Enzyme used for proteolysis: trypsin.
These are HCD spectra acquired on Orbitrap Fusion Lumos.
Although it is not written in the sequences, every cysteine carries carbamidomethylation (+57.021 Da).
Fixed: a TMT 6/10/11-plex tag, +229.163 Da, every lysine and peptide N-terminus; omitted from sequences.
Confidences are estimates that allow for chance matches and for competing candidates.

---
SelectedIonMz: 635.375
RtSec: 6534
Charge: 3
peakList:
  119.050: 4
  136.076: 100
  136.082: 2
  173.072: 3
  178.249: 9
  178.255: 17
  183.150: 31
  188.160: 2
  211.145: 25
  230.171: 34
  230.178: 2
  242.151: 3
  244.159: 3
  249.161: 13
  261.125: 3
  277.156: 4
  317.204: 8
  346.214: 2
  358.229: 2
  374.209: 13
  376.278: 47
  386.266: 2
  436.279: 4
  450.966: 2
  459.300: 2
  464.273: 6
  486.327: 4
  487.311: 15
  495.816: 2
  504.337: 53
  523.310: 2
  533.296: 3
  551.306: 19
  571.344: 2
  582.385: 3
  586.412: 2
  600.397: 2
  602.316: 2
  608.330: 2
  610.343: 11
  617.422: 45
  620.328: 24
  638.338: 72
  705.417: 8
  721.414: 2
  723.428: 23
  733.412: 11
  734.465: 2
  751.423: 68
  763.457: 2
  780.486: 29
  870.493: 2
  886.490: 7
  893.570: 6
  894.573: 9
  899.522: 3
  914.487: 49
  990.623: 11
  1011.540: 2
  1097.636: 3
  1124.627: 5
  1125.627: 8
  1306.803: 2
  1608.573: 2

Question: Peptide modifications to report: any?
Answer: No modifications to list.

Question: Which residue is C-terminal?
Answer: Lysine (K)

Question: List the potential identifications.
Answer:
  SFSSIYPLYLQK, almost certain

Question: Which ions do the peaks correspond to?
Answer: imm. Y 136.076; int. PL-CO 183.150; int. PL 211.145; tag ion 230.171; int. LQ 242.151; y2-NH3^2+ 244.159; int. IY-CO 249.161; int. YP 261.125; int. IY 277.156; b1 317.204; int. IYP 374.209; y1 376.278; a2 436.279; b2 464.273; y2-H2O 486.327; y2-NH3 487.311; y6^2+ 495.816; y2 504.337; a3 523.310; b3-H2O 533.296; b3 551.306; y3-NH3 600.397; a4 610.343; y3 617.422; b4-H2O 620.328; b4 638.338; a5 723.428; b5-H2O 733.412; b5 751.423; y4-NH3 763.457; y4 780.486; a6 886.490; y5 893.570; b6 914.487; y6 990.623; b7 1011.540; b8 1124.627